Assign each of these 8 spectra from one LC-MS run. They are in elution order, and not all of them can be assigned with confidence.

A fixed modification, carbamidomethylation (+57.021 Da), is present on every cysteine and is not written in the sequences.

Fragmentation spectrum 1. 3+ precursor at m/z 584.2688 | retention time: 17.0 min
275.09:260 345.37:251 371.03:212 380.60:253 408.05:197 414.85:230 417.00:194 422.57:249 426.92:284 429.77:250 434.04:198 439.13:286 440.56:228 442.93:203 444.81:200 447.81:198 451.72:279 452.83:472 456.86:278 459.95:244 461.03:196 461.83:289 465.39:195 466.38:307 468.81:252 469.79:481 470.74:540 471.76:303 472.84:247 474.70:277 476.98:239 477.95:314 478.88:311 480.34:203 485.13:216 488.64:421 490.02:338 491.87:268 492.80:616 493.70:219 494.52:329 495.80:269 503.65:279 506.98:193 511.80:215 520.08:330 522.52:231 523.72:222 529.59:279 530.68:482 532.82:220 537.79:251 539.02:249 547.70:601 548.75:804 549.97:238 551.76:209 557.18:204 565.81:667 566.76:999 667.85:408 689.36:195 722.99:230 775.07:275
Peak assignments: 275.09 -> y2 +KK | 667.85 -> y12²⁺ | 689.36 -> y6 or b13²⁺
Rank 1: NSSQAQDDSEPM[Oxidation]AVKK [long shot, 25%] / other [likely, 75%]

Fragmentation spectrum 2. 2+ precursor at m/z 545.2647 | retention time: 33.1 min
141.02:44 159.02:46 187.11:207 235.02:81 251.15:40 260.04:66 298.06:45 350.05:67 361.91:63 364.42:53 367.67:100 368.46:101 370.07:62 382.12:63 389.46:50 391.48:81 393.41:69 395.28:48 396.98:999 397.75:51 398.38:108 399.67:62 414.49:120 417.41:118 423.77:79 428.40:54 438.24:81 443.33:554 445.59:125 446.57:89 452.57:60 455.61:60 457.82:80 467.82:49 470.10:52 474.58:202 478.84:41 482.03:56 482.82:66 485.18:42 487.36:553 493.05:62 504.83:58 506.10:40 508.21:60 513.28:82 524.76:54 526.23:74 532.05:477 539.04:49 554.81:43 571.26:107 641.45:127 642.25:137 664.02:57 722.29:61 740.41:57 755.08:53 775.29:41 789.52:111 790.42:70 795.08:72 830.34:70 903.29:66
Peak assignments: none
Rank 1: no confident match

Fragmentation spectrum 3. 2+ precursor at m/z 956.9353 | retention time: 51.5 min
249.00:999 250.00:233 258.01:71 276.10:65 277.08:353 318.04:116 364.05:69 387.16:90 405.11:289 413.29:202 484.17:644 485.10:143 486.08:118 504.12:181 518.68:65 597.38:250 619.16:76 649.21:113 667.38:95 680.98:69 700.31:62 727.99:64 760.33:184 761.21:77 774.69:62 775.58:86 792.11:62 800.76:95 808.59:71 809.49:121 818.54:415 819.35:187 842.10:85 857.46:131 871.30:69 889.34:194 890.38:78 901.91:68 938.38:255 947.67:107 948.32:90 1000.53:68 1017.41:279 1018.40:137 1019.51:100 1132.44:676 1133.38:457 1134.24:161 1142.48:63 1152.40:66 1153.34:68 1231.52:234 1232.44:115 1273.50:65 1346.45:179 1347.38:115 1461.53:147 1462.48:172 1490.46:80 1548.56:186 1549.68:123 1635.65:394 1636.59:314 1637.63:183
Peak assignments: none
Rank 1: none found

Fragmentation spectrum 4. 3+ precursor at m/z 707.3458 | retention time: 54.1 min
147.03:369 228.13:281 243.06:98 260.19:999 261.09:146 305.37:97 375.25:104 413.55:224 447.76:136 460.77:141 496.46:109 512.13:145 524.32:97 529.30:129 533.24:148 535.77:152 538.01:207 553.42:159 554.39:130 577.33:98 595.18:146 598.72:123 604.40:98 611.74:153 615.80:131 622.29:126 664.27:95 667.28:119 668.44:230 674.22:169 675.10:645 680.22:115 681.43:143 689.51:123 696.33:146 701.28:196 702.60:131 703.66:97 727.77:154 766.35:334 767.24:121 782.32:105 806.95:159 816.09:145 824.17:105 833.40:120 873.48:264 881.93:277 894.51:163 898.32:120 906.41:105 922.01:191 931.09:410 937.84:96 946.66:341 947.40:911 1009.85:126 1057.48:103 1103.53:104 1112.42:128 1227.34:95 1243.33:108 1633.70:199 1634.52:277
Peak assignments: none
Rank 1: no confident match

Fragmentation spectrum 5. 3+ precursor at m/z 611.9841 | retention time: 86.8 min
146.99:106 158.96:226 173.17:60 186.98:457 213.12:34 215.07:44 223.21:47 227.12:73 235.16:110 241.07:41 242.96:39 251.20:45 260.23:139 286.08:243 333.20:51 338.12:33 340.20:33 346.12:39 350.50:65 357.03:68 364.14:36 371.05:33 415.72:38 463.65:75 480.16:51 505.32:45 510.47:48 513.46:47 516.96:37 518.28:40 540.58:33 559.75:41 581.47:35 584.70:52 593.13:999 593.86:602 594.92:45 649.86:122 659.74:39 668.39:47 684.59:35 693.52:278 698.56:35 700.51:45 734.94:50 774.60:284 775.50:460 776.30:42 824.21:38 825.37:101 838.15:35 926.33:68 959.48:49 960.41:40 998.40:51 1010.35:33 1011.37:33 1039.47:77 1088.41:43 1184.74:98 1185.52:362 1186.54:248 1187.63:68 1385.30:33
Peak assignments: none
Rank 1: unidentified

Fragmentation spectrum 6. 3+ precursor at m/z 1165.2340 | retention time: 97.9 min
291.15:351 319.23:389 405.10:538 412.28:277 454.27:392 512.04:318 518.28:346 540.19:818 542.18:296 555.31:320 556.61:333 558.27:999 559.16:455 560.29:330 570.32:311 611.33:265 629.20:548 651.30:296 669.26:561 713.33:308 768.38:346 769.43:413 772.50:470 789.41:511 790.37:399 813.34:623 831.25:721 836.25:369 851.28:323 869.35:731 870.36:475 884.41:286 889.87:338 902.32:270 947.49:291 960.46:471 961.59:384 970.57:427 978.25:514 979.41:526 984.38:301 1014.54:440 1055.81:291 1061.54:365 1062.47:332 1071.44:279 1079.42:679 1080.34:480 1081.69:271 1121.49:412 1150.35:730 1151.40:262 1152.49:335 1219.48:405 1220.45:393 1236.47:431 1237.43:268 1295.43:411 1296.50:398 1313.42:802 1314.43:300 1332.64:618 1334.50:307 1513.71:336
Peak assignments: none
Rank 1: not identified

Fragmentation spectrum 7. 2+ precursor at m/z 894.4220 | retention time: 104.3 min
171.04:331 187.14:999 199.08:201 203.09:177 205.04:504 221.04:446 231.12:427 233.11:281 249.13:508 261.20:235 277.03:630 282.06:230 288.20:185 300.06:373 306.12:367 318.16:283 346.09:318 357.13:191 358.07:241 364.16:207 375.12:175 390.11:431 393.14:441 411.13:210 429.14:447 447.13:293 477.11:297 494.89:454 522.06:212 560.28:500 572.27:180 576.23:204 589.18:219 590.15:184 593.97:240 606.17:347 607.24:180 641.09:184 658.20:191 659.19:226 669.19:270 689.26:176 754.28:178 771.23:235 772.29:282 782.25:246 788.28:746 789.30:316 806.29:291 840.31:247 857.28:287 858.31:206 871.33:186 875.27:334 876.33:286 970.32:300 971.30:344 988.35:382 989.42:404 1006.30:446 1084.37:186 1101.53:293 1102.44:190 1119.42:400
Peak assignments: 205.04 -> y2 +EG | 306.12 -> y3 +T | 393.14 -> y4 +S | 522.06 -> y5 +E | 669.19 -> y6 +F | 782.25 -> y7 +L | 249.13 -> b2 +TF | 477.11 -> b4 +NN | 606.17 -> b5 +E | 806.29 -> b7 +SL | 1006.30 -> b9 +SI | 1119.42 -> b10 +L | 375.12 -> y4-H2O | 231.12 -> b2-H2O | 346.09 -> b3-NH3 | 589.18 -> b5-NH3 | 788.28 -> b7-H2O | 989.42 -> b9-NH3 | 1101.53 -> b10-H2O | 221.04 -> a2 | 607.24 -> b5 iso1 | 789.30 -> b7-H2O iso1 | 1102.44 -> b10-H2O iso1
Rank 1: TFNNESLSILFESTEG [near certain, 99%]

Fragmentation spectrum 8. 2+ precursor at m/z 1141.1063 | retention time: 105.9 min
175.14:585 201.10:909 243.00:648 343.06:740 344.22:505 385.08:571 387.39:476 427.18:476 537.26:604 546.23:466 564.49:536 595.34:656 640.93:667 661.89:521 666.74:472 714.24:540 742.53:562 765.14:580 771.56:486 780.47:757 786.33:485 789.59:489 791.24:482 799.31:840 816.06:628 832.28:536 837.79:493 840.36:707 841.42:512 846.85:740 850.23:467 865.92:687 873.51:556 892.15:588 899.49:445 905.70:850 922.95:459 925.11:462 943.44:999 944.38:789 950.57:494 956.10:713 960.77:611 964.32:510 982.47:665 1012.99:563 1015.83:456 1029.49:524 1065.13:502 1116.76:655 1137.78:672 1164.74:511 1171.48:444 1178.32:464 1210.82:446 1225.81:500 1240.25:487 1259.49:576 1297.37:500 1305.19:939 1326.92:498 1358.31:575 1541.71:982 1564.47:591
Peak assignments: none
Rank 1: unidentified

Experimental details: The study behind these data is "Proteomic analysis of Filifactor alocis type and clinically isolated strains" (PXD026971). Sample from Filifactor alocis. Plate-grown cells (FAA, anaerobic, 3 days) suspended in PBS, digested with PreOmics iST kit; nano-LC C18 (EASY-Spray) 110 min gradient, Orbitrap Fusion DDA, HCD ion trap MS/MS; pooled reference sample for Progenesis label-free quantification. Experimental condition: material: cells; medium: fastidious anaerobe agar; time: 3 days; extract: tryptic digest (PreOmics iST). The sample was digested using trypsin. Instrument: Orbitrap Fusion (fragmentation by HCD). Fragment masses are of low resolution, good to about 0.5 m/z.